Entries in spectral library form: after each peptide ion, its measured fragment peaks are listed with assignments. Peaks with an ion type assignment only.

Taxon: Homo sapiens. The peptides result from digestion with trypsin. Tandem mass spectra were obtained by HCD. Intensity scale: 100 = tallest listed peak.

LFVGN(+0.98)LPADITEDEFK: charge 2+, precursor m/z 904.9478
219.149;2.1 "internal FV-CO"
233.165;19.4 "a2"
247.144;2.2 "internal FV"
261.160;31.2 "b2"
272.124;10.2 "internal VGN(+0.98)"
284.123;3.2 "internal PAD"
286.140;22.8 "internal GN(+0.98)L"
294.182;3.0 "y2"
326.170;2.4 "internal N(+0.98)LP"
360.228;3.7 "b3"
385.208;3.3 "internal VGN(+0.98)L"
419.192;4.0 "internal FVGN(+0.98)"
504.282;2.3 "a5"
514.268;5.4 "b5-H2O"
532.278;8.8 "b5"
538.250;3.5 "y4"
582.775;6.9 "y10²⁺"
617.365;5.3 "a6"
639.319;2.2 "y11²⁺"
645.364;5.3 "b6"
667.294;4.1 "y5"
768.341;9.9 "y6"
881.426;6.8 "y7"
996.449;6.4 "y8"
1067.492;6.1 "y9"
1146.532;3.3 "y10-H2O"
1164.541;100.0 "y10"
1277.624;12.4 "y11"
1392.655;6.3 "y12"
1449.676;23.0 "y13"
1548.742;9.2 "y14"
Estimated confidence: very strong

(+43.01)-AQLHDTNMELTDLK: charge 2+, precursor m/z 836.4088
243.109;75.8 "b2"
253.092;12.4 "internal HD"
260.197;80.1 "y2"
356.193;19.7 "b3"
375.224;29.5 "y3"
465.256;6.7 "a4"
476.275;26.1 "y4"
493.251;23.6 "b4"
589.355;30.1 "y5"
608.274;17.8 "b5"
658.811;100.0 "y11²⁺"
709.330;9.6 "b6"
715.355;48.4 "y12²⁺"
718.393;12.1 "y6"
770.367;12.8 "y13-H2O²⁺"
770.861;17.2 "y13-NH3²⁺"
779.379;6.9 "y13²⁺"
823.361;15.9 "b7"
827.390;24.7 "prec-H2O²⁺"
827.888;82.6 "prec-NH3²⁺"
849.432;6.8 "y7"
954.399;16.3 "b8"
963.470;19.0 "y8"
1064.527;46.5 "y9"
1083.449;39.7 "b9"
1179.551;99.6 "y10"
1196.521;10.3 "b10"
1316.614;90.5 "y11"
1395.598;9.8 "b12-NH3"
1412.616;43.5 "b12"
1429.685;16.5 "y12"
Estimated confidence: very strong

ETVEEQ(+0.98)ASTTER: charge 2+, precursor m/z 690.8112
201.123;8.1 "internal TV"
203.102;8.1 "a2"
213.087;37.4 "b2-H2O"
229.118;19.0 "internal VE"
231.098;20.2 "b2"
241.083;10.8 "internal EE-H2O"
259.092;20.4 "internal EE"
304.161;7.1 "y2"
312.155;33.3 "b3-H2O"
330.166;8.3 "b3"
358.161;9.6 "internal VEE"
370.125;6.4 "internal EEQ(+0.98)-H2O"
388.135;8.9 "internal EEQ(+0.98)"
405.209;10.3 "y3"
431.212;2.3 "a4"
441.201;8.2 "b4-H2O"
459.212;3.0 "b4"
506.257;22.2 "y4"
570.243;8.7 "b5-H2O"
593.289;55.9 "y5"
664.327;77.1 "y6"
699.284;2.1 "b6-H2O"
775.359;7.2 "y7-H2O"
793.368;86.5 "y7"
905.393;2.1 "y8-NH3"
922.410;95.9 "y8"
1033.439;22.5 "y9-H2O"
1051.453;100.0 "y9"
1150.527;29.2 "y10"
Estimated confidence: very strong

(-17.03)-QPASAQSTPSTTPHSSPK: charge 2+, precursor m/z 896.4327
131.080;8.3 "internal AS-CO"
141.065;3.3 "internal AS-H2O"
147.111;3.1 "y1"
159.076;6.6 "internal AS"
181.097;3.1 "a2"
198.087;2.9 "internal QS-H2O"
200.103;5.1 "internal AQ"
209.092;8.6 "b2"
216.097;4.4 "internal QS"
235.119;5.3 "internal PH"
244.165;9.9 "y2"
252.134;17.9 "a3"
269.124;2.8 "internal SAQ-H2O"
287.135;9.0 "internal SAQ"
331.198;7.6 "y3"
339.165;9.6 "a4"
349.150;79.1 "b4-H2O"
358.172;5.3 "internal ASAQ"
367.161;35.3 "b4"
409.182;4.7 "internal PHSS"
410.205;2.9 "a5"
418.229;8.6 "y4"
420.187;82.4 "b5-H2O"
438.198;25.7 "b5"
455.224;12.1 "internal PASAQ"
519.764;5.0 "y10²⁺"
555.287;4.5 "y5"
566.256;13.7 "b6"
621.296;3.8 "internal PSTTPH"
634.330;4.6 "y6-H2O"
635.278;6.3 "b7-H2O"
652.340;58.3 "y6"
653.287;6.8 "b7"
753.388;9.5 "y7"
854.436;5.9 "y8"
941.468;6.9 "y9"
1020.510;8.6 "y10-H2O"
1038.520;100.0 "y10"
1139.567;21.7 "y11"
1208.590;4.8 "y12-H2O"
1226.599;37.1 "y12"
1336.636;2.8 "y13-H2O"
1337.632;9.2 "y13-NH3"
1354.657;10.4 "y13"
1425.694;3.3 "y14"
Estimated confidence: very strong

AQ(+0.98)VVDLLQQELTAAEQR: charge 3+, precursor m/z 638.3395
201.087;72.4 "b2"
201.122;16.8 "internal Q(+0.98)V-CO"
215.140;8.6 "internal LT"
229.118;7.3 "internal Q(+0.98)V"
243.135;7.1 "internal EL"
257.125;9.9 "internal QQ"
258.110;6.6 "internal QE"
300.155;50.1 "b3"
303.178;27.4 "y2"
314.170;12.1 "internal VVD"
328.185;10.9 "internal Q(+0.98)VV"
432.220;13.3 "y3"
503.257;41.6 "y4"
514.256;15.0 "b5"
574.295;72.7 "y5"
627.332;12.1 "b6"
675.341;100.0 "y6"
788.427;71.5 "y7"
917.468;43.5 "y8"
1045.525;37.1 "y9"
Estimated confidence: very strong

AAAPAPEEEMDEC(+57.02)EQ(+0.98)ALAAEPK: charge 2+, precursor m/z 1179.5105
214.118;7.7 "b3"
227.103;8.7 "internal PE"
240.134;20.0 "internal AAP"
244.165;47.4 "y2"
311.171;19.8 "b4"
354.214;9.9 "a5"
355.196;13.8 "y3-H2O"
356.146;12.7 "internal PEE"
373.208;11.2 "y3"
382.209;19.7 "b5"
395.192;7.1 "internal PAPE"
444.245;16.2 "y4"
485.188;12.2 "internal PEEE"
515.283;26.8 "y5"
524.236;7.1 "internal PAPEE"
628.368;12.3 "y6"
653.279;6.2 "internal PAPEEE"
699.408;10.0 "y7"
731.255;11.0 "internal PEEEMD"
828.450;6.6 "y8"
979.901;11.1 "y17-H2O²⁺"
988.909;100.0 "y17²⁺"
1024.420;8.4 "y18²⁺"
1063.950;6.8 "y19-H2O²⁺"
1072.954;80.6 "y19²⁺"
1108.472;32.7 "y20²⁺"
1117.517;17.0 "y10"
1246.563;17.1 "y11"
1361.592;26.7 "y12"
1492.635;23.6 "y13"
1621.674;16.8 "y14"
1750.719;12.1 "y15"
1976.817;53.7 "y17"
2047.831;8.1 "y18"
Estimated confidence: very strong